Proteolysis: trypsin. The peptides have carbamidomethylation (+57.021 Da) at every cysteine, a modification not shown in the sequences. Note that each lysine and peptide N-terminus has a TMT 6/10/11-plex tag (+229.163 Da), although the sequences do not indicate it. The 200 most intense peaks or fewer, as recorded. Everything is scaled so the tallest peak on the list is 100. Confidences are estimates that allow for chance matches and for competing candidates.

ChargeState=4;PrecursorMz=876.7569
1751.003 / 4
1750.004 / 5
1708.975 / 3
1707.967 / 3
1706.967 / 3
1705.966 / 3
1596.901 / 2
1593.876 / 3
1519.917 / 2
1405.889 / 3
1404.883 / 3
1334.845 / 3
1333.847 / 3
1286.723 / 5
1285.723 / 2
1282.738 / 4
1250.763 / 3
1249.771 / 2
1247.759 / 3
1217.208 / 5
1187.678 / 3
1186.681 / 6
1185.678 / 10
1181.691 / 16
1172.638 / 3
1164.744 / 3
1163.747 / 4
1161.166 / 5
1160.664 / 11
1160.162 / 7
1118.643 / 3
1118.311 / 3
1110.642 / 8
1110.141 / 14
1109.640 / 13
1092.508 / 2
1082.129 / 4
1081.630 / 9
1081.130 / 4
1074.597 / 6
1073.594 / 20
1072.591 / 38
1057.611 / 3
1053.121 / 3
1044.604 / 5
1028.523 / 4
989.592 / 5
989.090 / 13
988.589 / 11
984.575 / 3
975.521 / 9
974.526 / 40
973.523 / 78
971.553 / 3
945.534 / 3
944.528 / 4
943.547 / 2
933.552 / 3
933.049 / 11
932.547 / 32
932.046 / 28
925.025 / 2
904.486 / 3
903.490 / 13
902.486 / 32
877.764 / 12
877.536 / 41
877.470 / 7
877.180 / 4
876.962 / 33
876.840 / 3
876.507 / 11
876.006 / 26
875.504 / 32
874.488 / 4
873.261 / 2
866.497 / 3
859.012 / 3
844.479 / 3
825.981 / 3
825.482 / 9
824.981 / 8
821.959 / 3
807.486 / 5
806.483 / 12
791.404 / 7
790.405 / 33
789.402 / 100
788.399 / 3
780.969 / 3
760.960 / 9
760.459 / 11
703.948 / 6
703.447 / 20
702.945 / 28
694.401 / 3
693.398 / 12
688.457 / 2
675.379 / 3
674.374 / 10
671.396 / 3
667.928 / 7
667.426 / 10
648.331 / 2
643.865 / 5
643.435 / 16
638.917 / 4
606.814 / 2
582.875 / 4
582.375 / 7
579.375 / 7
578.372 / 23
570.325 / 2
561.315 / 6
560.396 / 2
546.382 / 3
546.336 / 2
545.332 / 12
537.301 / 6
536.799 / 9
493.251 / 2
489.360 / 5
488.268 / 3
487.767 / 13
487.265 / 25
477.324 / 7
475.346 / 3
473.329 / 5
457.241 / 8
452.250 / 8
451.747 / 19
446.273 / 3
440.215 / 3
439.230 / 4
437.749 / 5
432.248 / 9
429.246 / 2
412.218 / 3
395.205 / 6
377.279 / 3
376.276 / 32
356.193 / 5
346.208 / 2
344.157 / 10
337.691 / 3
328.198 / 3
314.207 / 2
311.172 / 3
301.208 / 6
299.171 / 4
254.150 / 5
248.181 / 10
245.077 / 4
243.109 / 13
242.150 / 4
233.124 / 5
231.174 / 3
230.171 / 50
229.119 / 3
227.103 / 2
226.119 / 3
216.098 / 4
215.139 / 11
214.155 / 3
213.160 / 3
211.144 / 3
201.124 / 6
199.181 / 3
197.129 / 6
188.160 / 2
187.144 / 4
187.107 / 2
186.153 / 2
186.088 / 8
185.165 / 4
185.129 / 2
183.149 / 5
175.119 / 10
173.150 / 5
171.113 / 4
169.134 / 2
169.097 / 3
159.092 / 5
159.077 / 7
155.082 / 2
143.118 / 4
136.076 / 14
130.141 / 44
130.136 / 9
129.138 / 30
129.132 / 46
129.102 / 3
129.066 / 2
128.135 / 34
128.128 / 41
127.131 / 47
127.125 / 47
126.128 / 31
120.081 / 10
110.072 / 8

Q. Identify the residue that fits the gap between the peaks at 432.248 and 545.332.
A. Delta = 113.084; match: leucine or isoleucine (L/I) (residue mass 113.084).

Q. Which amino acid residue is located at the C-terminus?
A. Lysine (K).

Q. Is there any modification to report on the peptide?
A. Negative.

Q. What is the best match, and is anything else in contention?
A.
* AMLEDIAVLTGGQLITEDAGLKLDTTK: 99%

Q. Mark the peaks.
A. 126.128 = reporter ion | 127.125 = reporter ion | 127.131 = reporter ion | 128.128 = reporter ion | 128.135 = reporter ion | 129.066 = AG internal | 129.132 = reporter ion | 129.138 = reporter ion | 130.136 = reporter ion | 130.141 = reporter ion | 143.118 = AV-CO internal | 159.077 = TG internal | 171.113 = AV internal | 185.129 = IA internal | 185.165 = VL-CO internal | 186.088 = GQ internal | 187.144 = LT-CO internal | 197.129 = LT-H2O internal | 201.124 = DI-CO internal | 213.160 = VL internal | 214.155 = QL-CO internal | 215.139 = LT internal | 216.098 = TGG internal | 229.119 = DI internal | 230.171 = intact tag | 231.174 = intact tag isotope | 242.150 = QL internal | 243.109 = GGQ internal | 245.077 = ED internal | 299.171 = GQL internal | 301.208 = b1 | 314.207 = VLT internal | 344.157 = TGGQ internal | 356.193 = GGQL internal | 376.276 = y1 | 377.279 = y1 isotope | 432.248 = b2 | 477.324 = y2 | 545.332 = b3 | 546.336 = b3 isotope | 578.372 = y3 | 579.375 = y3 isotope | 582.375 = y6^2+ | 582.875 = y6^2+ isotope | 638.917 = y7^2+ | 667.426 = y8^2+ | 667.928 = y8^2+ isotope | 674.374 = b4 | 675.379 = b4 isotope | 693.398 = y4 | 694.401 = y4 isotope | 702.945 = y9^2+ | 703.447 = y9^2+ isotope | 703.948 = y9^2+ 2nd isotope | 760.459 = y10^2+ | 760.960 = y10^2+ isotope | 789.402 = b5 | 790.405 = b5 isotope | 791.404 = b5 2nd isotope | 806.483 = y5 | 807.486 = y5 isotope | 824.981 = y11^2+ | 825.482 = y11^2+ isotope | 825.981 = y11^2+ 2nd isotope | 866.497 = y12-H2O^2+ | 874.488 = a6 | 902.486 = b6 | 903.490 = b6 isotope | 904.486 = b6 2nd isotope | 932.046 = y13^2+ | 932.547 = y13^2+ isotope | 933.049 = y13^2+ 2nd isotope | 933.552 = y13^2+ 3rd isotope | 945.534 = a7 | 973.523 = b7 | 974.526 = b7 isotope | 975.521 = b7 2nd isotope | 988.589 = y14^2+ | 989.090 = y14^2+ isotope | 989.592 = y14^2+ 2nd isotope | 1044.604 = a8 | 1072.591 = b8 | 1073.594 = b8 isotope | 1074.597 = b8 2nd isotope | 1081.130 = y16^2+ | 1081.630 = y16^2+ isotope | 1082.129 = y16^2+ 2nd isotope | 1109.640 = y17^2+ | 1110.141 = y17^2+ isotope | 1110.642 = y17^2+ 2nd isotope | 1160.162 = y18^2+ | 1160.664 = y18^2+ isotope | 1161.166 = y18^2+ 2nd isotope | 1163.747 = y6 | 1164.744 = y6 isotope | 1185.678 = b9 | 1186.681 = b9 isotope | 1187.678 = b9 2nd isotope | 1286.723 = b10 | 1333.847 = y8 | 1334.845 = y8 isotope | 1404.883 = y9 | 1405.889 = y9 isotope | 1519.917 = y10 | 1593.876 = y26-NH3^2+ | 1750.004 = y12 | 1751.003 = y12 isotope

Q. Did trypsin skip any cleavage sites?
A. Missed sites: 1, after K22.

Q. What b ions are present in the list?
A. b1, b2, b3, b4, b5, b6, b7, b8, b9 and b10.

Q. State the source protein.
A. Chaperonin GroEL (groEL, P22879), residues 286 to 312; it is shared, with other genes numbering 1.